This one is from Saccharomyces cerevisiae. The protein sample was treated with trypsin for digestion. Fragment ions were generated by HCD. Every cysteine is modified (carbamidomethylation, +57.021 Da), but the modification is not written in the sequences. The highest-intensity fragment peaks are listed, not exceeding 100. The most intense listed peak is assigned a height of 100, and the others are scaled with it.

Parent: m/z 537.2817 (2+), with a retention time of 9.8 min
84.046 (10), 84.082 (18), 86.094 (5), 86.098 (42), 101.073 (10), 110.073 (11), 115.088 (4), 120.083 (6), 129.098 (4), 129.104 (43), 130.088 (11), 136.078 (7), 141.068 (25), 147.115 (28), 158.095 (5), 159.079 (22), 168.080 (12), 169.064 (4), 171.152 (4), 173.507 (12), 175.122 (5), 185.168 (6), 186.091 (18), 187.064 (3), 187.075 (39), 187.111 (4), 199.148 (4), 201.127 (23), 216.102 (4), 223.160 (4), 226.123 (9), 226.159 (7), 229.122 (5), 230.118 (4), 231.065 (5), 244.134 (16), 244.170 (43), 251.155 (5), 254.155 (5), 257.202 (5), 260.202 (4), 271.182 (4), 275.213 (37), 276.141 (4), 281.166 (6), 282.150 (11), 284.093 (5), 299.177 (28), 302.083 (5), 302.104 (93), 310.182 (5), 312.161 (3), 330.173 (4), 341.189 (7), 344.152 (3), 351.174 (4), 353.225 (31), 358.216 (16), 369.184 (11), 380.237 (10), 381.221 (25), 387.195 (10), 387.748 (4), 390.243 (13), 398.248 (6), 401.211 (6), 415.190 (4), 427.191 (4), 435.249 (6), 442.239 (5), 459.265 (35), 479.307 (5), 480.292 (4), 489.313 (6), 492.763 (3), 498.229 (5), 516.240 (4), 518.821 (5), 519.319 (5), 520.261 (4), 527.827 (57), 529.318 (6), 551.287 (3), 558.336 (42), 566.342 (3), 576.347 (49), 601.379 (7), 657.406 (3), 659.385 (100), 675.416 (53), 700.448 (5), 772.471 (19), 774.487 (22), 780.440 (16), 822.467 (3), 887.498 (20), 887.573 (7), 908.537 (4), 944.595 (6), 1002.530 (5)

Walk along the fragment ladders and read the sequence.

The precursor sits at m/z 537.2817 with charge 2+, so the neutral mass is 1072.549 Da.

From the C-terminus, the y series, with water plus one proton (19.018) as its origin:
y1 147.115: +128.097 = K
y2 244.170: +97.055 = P
y3 358.216: +114.046 = N
y4 459.265: +101.049 = T
y5 558.336: +99.071 = V
y6 659.385: +101.049 = T
y7 772.471: +113.086 = L/I
y8 887.498: +115.027 = D
y9 1002.530: +115.032 = D
Mass difference, last y ion to MH+: 71.03 = A

b-ion ladder, read starting at the N-terminus, from a single proton (1.007):
b(n) 187.075: +186.068 = a gap (could be W, or A + D, or E + G, in either order)
b(n) 302.104: +115.029 = D
b(n) 415.190: +113.086 = L/I
b(n) 516.240: +101.050 = T

The spectrum matches ADDLTVTNPK, whose calculated mass is 1072.540 Da. Note that the steps do not separate L from I.

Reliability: 0.99
Peak labels: {"y6+": 659.385, "b3+": 302.104, "y2+": 244.170, "y1-H2O+": 129.104, "y5+": 558.336, "imm(L/I)": 86.098, "b2+": 187.075, "y4+": 459.265, "y1+": 147.115, "a2+": 159.079, "y8+": 887.498, "y7+": 772.471, "imm(K-NH3)": 84.082, "y3+": 358.216, "y1-NH3+": 130.088, "a4+": 387.195, "y3-NH3+": 341.189, "y2-H2O+": 226.159, "y8-H2O++": 435.249, "y4-NH3+": 442.239, "y9+": 1002.530, "b3-H2O+": 284.093, "b5-H2O+": 498.229, "int. DLT": 330.173, "b4+": 415.190, "b2-H2O+": 169.064, "b5+": 516.240, "int. DDL": 344.152, "y9-H2O++": 492.763, "int. DLT-H2O": 312.161}